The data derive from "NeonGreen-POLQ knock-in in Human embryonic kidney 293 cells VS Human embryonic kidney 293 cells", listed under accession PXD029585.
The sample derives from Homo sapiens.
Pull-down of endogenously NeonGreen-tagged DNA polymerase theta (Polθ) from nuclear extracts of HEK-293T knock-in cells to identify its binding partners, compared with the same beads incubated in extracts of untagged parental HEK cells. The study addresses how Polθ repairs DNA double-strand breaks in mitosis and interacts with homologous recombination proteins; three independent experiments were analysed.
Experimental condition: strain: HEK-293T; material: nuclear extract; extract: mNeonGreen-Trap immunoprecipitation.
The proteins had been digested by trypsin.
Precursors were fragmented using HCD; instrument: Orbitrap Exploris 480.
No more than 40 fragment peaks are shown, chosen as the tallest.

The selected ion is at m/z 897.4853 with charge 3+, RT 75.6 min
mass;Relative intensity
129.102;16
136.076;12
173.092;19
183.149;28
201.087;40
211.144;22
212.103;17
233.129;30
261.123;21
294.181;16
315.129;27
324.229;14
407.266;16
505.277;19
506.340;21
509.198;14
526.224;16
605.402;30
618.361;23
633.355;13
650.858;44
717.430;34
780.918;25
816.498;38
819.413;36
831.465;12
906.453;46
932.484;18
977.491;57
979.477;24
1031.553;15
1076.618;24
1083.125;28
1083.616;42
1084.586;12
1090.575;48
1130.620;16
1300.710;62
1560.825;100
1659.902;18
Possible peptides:
  AENPGGPPVLVVPYPILASGETAKEGK, fairly confident, 90%
Molecular formula: C122H196N30O38 | Calculated mass: 2689.4327 Da | Matched intensity: 76% | Backbone bonds with an ion: 11 of 26 | Source protein: Zinc finger protein 362 (ZNF362, Q5T0B9) | Organism: Homo sapiens | Measured neutral mass: 2689.434 Da | Residues the ladder does not order: A1-E2, P4-G6, P7-L10, P13-Y14, P15-I16, S19-E21, T22-K27
Assignments: y1-H2O at 129.102, imm. Y at 136.076, a2 at 173.092, int(PI-CO) at 183.149, b2 at 201.087, int(PI) at 211.144, int(NP) at 212.103, int(PY-CO) at 233.129, int(PY) at 261.123, int(PPV) at 294.181, b3 at 315.129, int(PIL) at 324.229, int(PPVL) at 407.266, int(PGGPPV) at 505.277, b6-NH3 at 509.198, b6 at 526.224, int(PPVLVV) at 605.402, y6 at 633.355, y13 2+ at 650.858, y15 2+ at 780.918, y9 at 906.453, b10 at 932.484, y10 at 977.491, b11 at 1031.553, y21 2+ at 1083.125, y11 at 1090.575, b12 at 1130.620, y13 at 1300.710, y15 at 1560.825, y16 at 1659.902